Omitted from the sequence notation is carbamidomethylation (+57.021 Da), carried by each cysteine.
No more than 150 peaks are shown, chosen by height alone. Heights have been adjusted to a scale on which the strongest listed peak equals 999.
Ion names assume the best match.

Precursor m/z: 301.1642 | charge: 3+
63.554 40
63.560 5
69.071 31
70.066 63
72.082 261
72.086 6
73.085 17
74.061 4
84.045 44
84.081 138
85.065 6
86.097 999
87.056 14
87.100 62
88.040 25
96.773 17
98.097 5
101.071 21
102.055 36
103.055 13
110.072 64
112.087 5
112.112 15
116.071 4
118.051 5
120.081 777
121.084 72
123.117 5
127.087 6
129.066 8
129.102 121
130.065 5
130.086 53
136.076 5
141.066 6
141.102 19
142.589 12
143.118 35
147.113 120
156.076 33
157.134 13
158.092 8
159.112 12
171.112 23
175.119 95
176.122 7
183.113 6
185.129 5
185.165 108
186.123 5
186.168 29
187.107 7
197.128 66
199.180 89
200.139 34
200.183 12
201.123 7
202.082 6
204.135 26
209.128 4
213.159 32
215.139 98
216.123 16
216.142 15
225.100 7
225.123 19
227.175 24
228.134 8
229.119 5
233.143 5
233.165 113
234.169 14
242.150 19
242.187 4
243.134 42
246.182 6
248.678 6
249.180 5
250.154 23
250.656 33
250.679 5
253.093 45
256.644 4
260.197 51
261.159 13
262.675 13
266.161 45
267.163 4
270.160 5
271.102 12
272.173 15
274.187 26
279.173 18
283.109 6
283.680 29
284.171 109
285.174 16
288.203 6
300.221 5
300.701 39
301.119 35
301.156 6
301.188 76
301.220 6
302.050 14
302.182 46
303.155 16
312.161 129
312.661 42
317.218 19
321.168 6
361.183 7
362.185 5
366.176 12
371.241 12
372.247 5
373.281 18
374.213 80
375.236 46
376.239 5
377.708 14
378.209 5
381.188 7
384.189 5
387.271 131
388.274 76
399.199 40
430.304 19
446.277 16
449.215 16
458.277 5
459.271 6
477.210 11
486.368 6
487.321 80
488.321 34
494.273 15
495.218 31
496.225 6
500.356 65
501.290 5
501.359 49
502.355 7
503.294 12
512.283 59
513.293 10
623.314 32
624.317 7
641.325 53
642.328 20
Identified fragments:
147.113 y1 +K
74.061 y1 2+
284.171 y2 +H
142.589 y2 2+
399.199 y3 +N(deam)
512.283 y4 +L
256.644 y4 2+
641.325 y5 +E
321.168 y5 2+
377.708 y6 2+ +I
261.159 b2 +FI
129.102 y1-H2O
130.086 y1-NH3
266.161 y2-H2O
381.188 y3-H2O
494.273 y4-H2O
623.314 y5-H2O
312.161 y5-H2O 2+
233.165 a2
201.123 int. LN(deam)-CO
215.139 int. IE-CO
225.100 int. N(deam)H-CO
225.123 int. IE-H2O
229.119 int. LN(deam)
243.134 int. IE
253.093 int. N(deam)H
366.176 int. LN(deam)H
495.218 int. ELN(deam)H
84.045 Imm-E-H2O
84.081 Imm-K-NH3
86.097 Imm-L/I
102.055 Imm-E
110.072 Imm-H
120.081 Imm-F
87.100 Imm-L/I M+1
121.084 Imm-F M+1
216.142 int. IE-CO M+1
234.169 a2 M+1
267.163 y2-H2O M+1
285.174 y2 M+1
312.661 y5-H2O 2+ M+1
378.209 y6 2+ M+1
496.225 int. ELN(deam)H M+1
624.317 y5-H2O M+1
642.328 y5 M+1
Candidates, best first:
1. FIELN(deam)HK, 0.99
Mods: deamidation on N5
Chemical formula: C42H64N10O12
Theoretical neutral mass: 900.4705 Da
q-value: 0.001

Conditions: The protein sample was treated with trypsin for digestion. Measured on Q Exactive (HCD).